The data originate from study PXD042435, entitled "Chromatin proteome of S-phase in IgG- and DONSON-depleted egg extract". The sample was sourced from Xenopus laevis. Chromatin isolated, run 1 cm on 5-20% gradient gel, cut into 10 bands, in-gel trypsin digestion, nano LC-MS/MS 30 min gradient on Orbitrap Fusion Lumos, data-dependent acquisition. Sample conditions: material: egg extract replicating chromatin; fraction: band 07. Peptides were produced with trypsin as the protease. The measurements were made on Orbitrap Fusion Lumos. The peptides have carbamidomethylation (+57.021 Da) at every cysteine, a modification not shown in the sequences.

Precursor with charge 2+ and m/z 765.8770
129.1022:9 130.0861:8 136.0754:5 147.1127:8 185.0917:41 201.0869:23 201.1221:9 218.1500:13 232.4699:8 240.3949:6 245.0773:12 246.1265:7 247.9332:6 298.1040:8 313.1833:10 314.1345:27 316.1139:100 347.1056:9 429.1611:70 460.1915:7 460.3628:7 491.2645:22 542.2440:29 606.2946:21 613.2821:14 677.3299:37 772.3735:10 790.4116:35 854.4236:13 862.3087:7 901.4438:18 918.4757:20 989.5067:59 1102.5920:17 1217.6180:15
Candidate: [Acetyl]-AAEDIAQLADCLAK - 0.99
Mods: acetylation on the N-terminus | Formula: C64H107N17O24S | Monoisotopic mass: 1529.7396 Da | Precursor error: -0.1 ppm | Share of listed intensity explained: 88% | Residues the ladder does not order: A1-A2, C11-L12
Peak assignments: y1-H2O (129.1022); y1-NH3 (130.0861); y1 (147.1127); b2 (185.0917); internal AE (201.0869); y2-NH3 (201.1221); y2 (218.1500); internal ED (245.0773); internal AED-H2O (298.1040); b3 (314.1345); internal AED (316.1139); b4 (429.1611); y4 (491.2645); b5 (542.2440); y5 (606.2946); b6 (613.2821); y6 (677.3299); y7 (790.4116); b8 (854.4236); y8-NH3 (901.4438); y8 (918.4757); y9 (989.5067); y10 (1102.5920); y11 (1217.6180)